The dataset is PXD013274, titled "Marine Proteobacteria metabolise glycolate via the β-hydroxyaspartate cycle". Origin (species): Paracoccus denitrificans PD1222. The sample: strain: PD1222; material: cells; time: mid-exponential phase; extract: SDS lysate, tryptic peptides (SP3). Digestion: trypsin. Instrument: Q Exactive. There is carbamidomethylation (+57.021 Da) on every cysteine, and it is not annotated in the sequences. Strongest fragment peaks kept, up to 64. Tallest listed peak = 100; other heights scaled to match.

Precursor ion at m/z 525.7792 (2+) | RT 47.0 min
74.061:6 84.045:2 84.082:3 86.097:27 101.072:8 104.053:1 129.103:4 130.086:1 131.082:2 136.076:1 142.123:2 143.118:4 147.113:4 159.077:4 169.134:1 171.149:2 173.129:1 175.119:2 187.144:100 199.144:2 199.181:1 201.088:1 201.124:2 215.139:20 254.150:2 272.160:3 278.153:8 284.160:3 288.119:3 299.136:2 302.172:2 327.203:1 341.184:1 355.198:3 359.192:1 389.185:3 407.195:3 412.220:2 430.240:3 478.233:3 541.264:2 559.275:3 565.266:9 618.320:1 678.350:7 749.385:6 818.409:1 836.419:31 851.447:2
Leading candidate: TLSALSAEMK (confidence 99%)
PTMs: none | Chemical formula: C44H79N11O16S | Theoretical neutral mass: 1049.5427 Da | Error: +1.1 ppm | Bond coverage: 8 of 9 | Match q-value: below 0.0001
Peaks accounted for:
147.113,y(1)
278.153,y(2)
407.195,y(3)
478.233,y(4)
565.266,y(5)
678.350,y(6)
749.385,y(7)
836.419,y(8)
215.139,b(2)
302.172,b(3)
129.103,y(1)-H2O
130.086,y(1)-NH3
389.185,y(3)-H2O
818.409,y(8)-H2O
284.160,b(3)-H2O
355.198,b(4)-H2O
74.061,a(1)
187.144,a(2)
131.082,int. SA-CO
159.077,int. SA
173.129,int. LS-CO
201.088,int. AE
201.124,int. LS
254.150,int. LSA-H2O
272.160,int. LSA
288.119,int. SAE
359.192,int. SALS
84.045,E-H2O immonium
84.082,K-NH3 immonium
86.097,L/I immonium
104.053,M immonium